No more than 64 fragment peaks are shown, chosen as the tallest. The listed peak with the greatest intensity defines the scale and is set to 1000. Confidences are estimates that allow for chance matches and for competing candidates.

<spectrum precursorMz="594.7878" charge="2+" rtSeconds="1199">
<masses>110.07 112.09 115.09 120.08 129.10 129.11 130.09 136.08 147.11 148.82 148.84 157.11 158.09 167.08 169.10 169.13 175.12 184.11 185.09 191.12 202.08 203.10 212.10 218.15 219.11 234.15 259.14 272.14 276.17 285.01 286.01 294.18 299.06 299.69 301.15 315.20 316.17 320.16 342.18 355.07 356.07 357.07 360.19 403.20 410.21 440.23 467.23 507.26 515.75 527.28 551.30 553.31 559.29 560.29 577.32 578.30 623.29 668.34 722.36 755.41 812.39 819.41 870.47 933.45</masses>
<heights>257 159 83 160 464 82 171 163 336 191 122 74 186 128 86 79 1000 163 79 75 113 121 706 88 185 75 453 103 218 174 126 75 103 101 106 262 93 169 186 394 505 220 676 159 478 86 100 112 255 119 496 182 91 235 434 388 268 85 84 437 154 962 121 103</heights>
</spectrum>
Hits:
- ASPNPVAM(ox)ETR, probability 99%
Chemical formula: C48H81N15O18S
Error: +0.5 ppm
Matched intensity: 34%
Bonds covered: 7 of 10
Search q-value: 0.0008
Explained peaks: 112.09 = imm(R-NH3), 129.11 = imm(R), 157.11 = y1-H2O, 158.09 = y1-NH3, 175.12 = y1, 259.14 = y2-NH3, 276.17 = y2, 410.21 = y7++, 467.23 = b5, 515.75 = y9++, 559.29 = y5-CH4SO, 623.29 = y5, 722.36 = y6, 755.41 = y7-CH4SO, 819.41 = y7, 933.45 = y8

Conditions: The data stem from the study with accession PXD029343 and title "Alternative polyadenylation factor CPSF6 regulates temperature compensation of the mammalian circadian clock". Sample source (organism): Homo sapiens. Experimental condition: strain: U-2 OS; material: cells. Digestion enzyme: trypsin. Run on Q Exactive HF, fragmented with HCD.